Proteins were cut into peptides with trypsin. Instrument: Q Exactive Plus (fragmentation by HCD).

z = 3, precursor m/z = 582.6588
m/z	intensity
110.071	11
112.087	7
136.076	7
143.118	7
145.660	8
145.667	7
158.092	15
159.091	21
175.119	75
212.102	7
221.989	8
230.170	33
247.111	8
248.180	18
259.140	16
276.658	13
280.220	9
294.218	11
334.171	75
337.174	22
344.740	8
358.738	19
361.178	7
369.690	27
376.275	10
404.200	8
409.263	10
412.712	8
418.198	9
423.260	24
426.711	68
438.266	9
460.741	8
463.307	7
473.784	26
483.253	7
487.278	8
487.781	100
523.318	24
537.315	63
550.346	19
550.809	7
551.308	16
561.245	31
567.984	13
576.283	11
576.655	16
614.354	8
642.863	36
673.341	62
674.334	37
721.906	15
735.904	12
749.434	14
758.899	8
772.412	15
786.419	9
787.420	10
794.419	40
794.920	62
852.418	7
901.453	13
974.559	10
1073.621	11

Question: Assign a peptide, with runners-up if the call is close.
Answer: (+229.16)-K(+229.16)EEEVPGGWTR
Match confidence: firm, 99%

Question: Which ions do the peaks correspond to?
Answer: 175.119 y1+; 576.283 y5+; 673.341 y6+; 337.174 y6++; 772.412 y7+; 901.453 y8+; 294.218 b1++; 358.738 b2++; 423.260 b3++; 974.559 b4+; 487.781 b4++; 1073.621 b5+; 537.315 b5++; 614.354 b7++; 642.863 b8++; 735.904 b9++; 786.419 b10++; 158.092 y1-NH3+; 259.140 y2-NH3+; 576.655 precursor-H2O+++; 212.102 internal PGG; 112.087 imm. R-NH3; 159.091 imm. W; 230.170 whole tag

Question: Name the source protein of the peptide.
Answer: Dissimilatory-type sulfite reductase subunit alpha (dsrA, A0A6P1ZMT0), residues 416 to 426.